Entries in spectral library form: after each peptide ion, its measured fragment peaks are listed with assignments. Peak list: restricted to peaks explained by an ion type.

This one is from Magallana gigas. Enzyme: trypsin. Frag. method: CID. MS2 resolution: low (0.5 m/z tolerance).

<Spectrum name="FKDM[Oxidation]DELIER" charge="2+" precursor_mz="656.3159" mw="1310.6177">
<moz>276.22 304.31 373.29 391.30 417.36 530.43 531.46 538.29 583.12 635.25 641.46 647.22 659.50 774.46 775.55 782.39 895.47 921.52 922.51 1008.48 1009.44 1036.51 1037.53 1137.51 1138.59</moz>
<intensity>17 10 4 11 11 23 5 4 32 8 11 37 5 15 4 6 6 23 6 7 3 100 38 9 4</intensity>
<ion>"b2" "y2" "b3-H2O" "b3" "y3" "y4" "y4 M+1" "b4" "y9^2" "b5-H2O" "y5-H2O" "prec-H2O^2" "y5" "y6" "y6 M+1" "b6" "b7" "y7" "y7 M+1" "b8" "b8 M+1" "y8" "y8 M+1" "b9" "b9 M+1"</ion>
</Spectrum>
Chance of being right: 0.99

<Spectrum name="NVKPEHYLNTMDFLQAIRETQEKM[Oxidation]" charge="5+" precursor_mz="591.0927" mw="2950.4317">
<moz>526.04 530.87 561.55 568.50 599.11 625.61 634.95 664.56 721.94 795.47 813.01 851.94</moz>
<intensity>36 9 56 25 15 100 21 8 20 64 18 12</intensity>
<ion>"y8^2" "b13^3" "y9^2" "b5 or b14^3" "b10^2" "y10^2" "b16^3" "b11^2" "b12^2" "b13^2 or y19^3" "y13^2" "b14^2"</ion>
</Spectrum>
Chance of being right: 0.99

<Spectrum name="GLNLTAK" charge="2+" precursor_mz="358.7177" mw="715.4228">
<moz>143.16 171.16 285.27 319.30 350.09 398.14 432.41 546.37 547.39</moz>
<intensity>12 21 3 7 16 2 7 100 5</intensity>
<ion>"a2" "b2" "b3" "y3" "prec-H2O^2" "b4" "y4" "y5" "y5 M+1"</ion>
</Spectrum>
Chance of being right: 0.95

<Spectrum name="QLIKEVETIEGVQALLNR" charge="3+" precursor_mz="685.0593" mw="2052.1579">
<moz>289.31 402.41 515.46 583.55 586.48 592.39 620.97 661.46 670.39 714.66 725.58 734.45 761.19 770.00 817.51 826.49 841.24 870.63 883.00 940.11 999.67</moz>
<intensity>15 30 17 8 17 17 13 10 32 19 10 14 25 27 32 60 100 11 45 15 8</intensity>
<ion>"y2" "y3" "y4" "b10-H2O^2" "y5" "b10^2" "b11^2" "b12-H2O^2" "b12^2" "y6" "b13-H2O^2" "b13^2" "b14-H2O^2" "b14^2" "b15-H2O^2" "b15^2" "y15-H2O^2" "y8" "b16^2" "b17^2" "y9"</ion>
</Spectrum>
Chance of being right: 0.99

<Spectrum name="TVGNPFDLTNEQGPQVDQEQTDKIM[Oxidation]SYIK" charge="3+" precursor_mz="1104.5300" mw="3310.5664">
<moz>731.32 750.65 808.14 844.37 898.56 970.05 981.16 998.61 1013.41 1038.26 1059.47 1062.84 1127.38 1184.39 1234.63 1291.17 1299.57 1316.48 1348.96 1422.23 1470.70 1556.25 1583.47</moz>
<intensity>9 18 36 7 8 31 89 84 7 72 7 25 16 67 52 39 8 17 45 9 100 30 10</intensity>
<ion>"b7" "y12^2" "y13^2" "b8" "y7" "y16^2" "y25^3" "y17^2" "y8" "y27^3" "b10" "y18^2" "y19^2" "y20^2" "y21^2" "y22^2" "b12-NH3" "b12" "y23^2" "y24^2" "b14 or y25^2" "y27^2" "b28^2"</ion>
</Spectrum>
Chance of being right: 0.99

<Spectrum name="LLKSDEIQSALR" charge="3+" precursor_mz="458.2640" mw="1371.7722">
<moz>175.10 199.19 227.12 287.74 359.30 360.37 446.46 447.55 565.01 574.19 686.39 799.46 800.61</moz>
<intensity>8 6 3 14 13 3 100 10 17 78 34 21 4</intensity>
<ion>"y1" "a2" "b2" "y5^2" "y3" "y3 M+1" "y4" "y4 M+1" "y10-H2O^2" "y5 or y10^2" "b6" "b7" "b7 M+1"</ion>
</Spectrum>
Chance of being right: 0.99